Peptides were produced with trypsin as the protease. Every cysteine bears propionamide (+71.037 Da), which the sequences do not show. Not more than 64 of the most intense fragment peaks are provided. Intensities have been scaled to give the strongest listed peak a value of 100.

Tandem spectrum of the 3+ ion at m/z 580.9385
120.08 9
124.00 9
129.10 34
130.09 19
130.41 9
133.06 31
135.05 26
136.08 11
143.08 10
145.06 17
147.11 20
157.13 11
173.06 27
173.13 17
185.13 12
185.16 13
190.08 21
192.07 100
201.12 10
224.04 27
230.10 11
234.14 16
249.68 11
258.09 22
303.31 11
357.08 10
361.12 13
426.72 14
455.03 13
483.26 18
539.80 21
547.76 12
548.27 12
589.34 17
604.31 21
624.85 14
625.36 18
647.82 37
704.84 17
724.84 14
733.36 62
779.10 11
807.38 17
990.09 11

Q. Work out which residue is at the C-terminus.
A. Lysine, K.

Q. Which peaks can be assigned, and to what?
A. 733.36 [y14++], 647.82 [y12++], 129.10 [y1-H2O], 258.09 [b3-H2O], 604.31 [y11++], 147.11 [y1], 130.09 [y1-NH3], 704.84 [y13++], 145.06 [b2], 807.38 [y8], 234.14 [y2], 724.84 [y14-NH3++], 547.76 [y10++]

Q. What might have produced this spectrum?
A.
1) GSMGNSIMRPNSSSTSK | firm, 99%

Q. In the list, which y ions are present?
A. y1, y2, y8, y10, y11, y12, y13 and y14.